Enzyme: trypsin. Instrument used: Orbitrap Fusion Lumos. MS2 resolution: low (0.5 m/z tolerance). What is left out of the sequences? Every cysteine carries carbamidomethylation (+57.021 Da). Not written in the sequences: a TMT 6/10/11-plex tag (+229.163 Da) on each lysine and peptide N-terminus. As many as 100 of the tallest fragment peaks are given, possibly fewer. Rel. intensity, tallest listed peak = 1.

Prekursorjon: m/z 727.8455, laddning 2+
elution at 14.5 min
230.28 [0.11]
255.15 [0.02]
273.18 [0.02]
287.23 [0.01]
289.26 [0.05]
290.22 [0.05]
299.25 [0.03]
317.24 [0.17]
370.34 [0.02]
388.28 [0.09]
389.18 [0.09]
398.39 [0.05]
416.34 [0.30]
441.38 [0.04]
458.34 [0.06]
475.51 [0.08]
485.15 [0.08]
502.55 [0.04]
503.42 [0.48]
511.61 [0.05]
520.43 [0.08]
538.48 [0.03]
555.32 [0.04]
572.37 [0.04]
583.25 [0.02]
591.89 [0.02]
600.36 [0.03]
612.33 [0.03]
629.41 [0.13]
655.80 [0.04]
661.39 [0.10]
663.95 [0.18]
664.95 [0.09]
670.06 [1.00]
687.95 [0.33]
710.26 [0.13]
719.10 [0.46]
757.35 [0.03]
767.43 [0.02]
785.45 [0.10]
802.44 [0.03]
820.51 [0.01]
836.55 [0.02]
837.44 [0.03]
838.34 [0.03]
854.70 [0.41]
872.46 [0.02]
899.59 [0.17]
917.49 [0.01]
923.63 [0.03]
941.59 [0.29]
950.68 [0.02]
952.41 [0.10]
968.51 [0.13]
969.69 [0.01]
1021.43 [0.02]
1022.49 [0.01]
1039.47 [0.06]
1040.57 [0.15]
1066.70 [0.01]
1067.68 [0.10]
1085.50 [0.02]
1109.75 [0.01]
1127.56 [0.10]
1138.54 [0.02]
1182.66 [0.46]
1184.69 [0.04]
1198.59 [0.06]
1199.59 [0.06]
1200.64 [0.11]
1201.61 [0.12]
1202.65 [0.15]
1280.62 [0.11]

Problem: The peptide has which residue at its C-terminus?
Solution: Arginine, written R.

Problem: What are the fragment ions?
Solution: 290.22 [y2] | 670.06 [y5] | 952.41 [y8] | 1039.47 [y9] | 520.43 [y9^2] | 317.24 [b1] | 416.34 [b2] | 503.42 [b3] | 600.36 [b4] | 785.45 [b6] | 899.59 [b7] | 1280.62 [b10] | 458.34 [y4-H3PO4] | 629.41 [y6-H3PO4] | 710.26 [y6-NH3] | 757.35 [y7-H3PO4] | 837.44 [y7-H2O] | 838.34 [y7-NH3] | 941.59 [y9-H3PO4] | 1021.43 [y9-H2O] | 1040.57 [y10-H3PO4] | 398.39 [b2-H2O] | 767.43 [b6-H2O] | 968.51 [b8-H3PO4] | 1067.68 [b9-H3PO4] | 1182.66 [b10-H3PO4] | 289.26 [a1] | 388.28 [a2] | 719.10 [parent-H2O^2] | 969.69 [b8-H3PO4+i]

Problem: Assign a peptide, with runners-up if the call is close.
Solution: SVSPQGNS[Phospho]VDR 99%

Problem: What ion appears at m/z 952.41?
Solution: That peak, m/z 952.41, is y8: the last 8 residues (PQGNSVDR), charge 1+.

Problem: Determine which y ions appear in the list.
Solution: y2, y5, y8 and y9.

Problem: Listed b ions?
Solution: b1, b2, b3, b4, b6, b7 and b10.

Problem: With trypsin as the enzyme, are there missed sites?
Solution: No missed cleavages.